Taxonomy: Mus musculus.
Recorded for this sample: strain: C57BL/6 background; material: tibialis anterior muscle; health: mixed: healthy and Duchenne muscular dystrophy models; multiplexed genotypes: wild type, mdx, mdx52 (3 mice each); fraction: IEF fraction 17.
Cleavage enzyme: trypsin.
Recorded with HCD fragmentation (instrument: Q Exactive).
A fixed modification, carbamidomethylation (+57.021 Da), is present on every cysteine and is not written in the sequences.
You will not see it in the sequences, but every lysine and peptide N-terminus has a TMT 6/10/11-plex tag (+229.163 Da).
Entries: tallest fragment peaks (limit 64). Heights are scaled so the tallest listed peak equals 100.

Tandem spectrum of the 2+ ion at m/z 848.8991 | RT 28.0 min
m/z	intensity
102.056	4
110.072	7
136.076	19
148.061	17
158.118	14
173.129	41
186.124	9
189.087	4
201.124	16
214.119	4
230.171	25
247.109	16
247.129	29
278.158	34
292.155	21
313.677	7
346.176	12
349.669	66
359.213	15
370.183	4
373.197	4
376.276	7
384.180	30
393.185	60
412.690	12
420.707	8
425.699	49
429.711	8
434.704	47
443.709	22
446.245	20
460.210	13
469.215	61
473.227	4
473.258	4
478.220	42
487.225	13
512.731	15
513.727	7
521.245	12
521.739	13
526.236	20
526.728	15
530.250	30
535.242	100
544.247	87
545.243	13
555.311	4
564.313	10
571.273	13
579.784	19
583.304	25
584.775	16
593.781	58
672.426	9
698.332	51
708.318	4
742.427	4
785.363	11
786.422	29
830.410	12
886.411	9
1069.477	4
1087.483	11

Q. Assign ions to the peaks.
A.
imm E 102.056
imm H 110.072
imm Y 136.076
y1 148.061
int TV-CO 173.129
int NV-CO 186.124
int ST 189.087
int TV 201.124
int NV 214.119
intact tag 230.171
y2 247.129
b1 359.213
b6-H2O 2+ 434.704
b6 2+ 443.709
b2 446.245
b7-H2O 2+ 478.220
b7 2+ 487.225
b8-H2O 2+ 535.242
b8 2+ 544.247
a3 555.311
b3 583.304
b9-H2O 2+ 584.775
b9 2+ 593.781
b4 698.332
b5 785.363
b6 886.411
b8-H2O 1069.477
b8 1087.483

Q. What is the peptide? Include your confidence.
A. ESHDSTSNVYTVE (99%)